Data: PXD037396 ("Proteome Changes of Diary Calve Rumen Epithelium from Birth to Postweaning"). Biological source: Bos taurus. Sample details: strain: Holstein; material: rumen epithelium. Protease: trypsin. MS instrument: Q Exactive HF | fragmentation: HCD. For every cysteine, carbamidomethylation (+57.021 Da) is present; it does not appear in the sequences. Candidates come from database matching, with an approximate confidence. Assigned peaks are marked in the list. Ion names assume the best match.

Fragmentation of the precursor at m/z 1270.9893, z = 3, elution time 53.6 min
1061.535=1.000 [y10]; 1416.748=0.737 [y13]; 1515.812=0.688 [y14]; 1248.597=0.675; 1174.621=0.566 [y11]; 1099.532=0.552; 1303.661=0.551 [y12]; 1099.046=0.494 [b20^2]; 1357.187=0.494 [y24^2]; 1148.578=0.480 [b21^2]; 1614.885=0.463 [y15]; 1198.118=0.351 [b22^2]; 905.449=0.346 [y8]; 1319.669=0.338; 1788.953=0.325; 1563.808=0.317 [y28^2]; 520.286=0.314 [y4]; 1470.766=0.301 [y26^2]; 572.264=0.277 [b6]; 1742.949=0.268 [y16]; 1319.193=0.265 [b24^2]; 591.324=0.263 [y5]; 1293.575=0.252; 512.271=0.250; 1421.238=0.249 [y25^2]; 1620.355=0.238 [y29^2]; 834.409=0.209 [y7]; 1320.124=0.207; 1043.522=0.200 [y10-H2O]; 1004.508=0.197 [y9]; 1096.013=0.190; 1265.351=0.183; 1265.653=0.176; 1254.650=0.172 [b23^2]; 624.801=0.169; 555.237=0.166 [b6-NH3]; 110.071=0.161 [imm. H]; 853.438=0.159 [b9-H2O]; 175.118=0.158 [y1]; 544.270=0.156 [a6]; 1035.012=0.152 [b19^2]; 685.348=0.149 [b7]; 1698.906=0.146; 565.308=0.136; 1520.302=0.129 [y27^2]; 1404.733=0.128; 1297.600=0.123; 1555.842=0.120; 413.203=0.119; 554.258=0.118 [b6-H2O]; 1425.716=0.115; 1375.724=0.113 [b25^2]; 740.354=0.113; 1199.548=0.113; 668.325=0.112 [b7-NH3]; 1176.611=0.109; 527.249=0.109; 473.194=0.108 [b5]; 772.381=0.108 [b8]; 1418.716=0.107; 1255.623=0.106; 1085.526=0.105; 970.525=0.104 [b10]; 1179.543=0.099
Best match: ATNEGVLSVVKPLDYEESHQVVLEIGVANEAPFTR - almost certain
PTMs: none; Calculated mass: 3809.9476 Da; Precursor mass error: -0.4 ppm; Intensity explained: 69%; Bond coverage: 20 of 34; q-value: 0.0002; Protein match: Desmocollin-3 (DSC3, Q28060)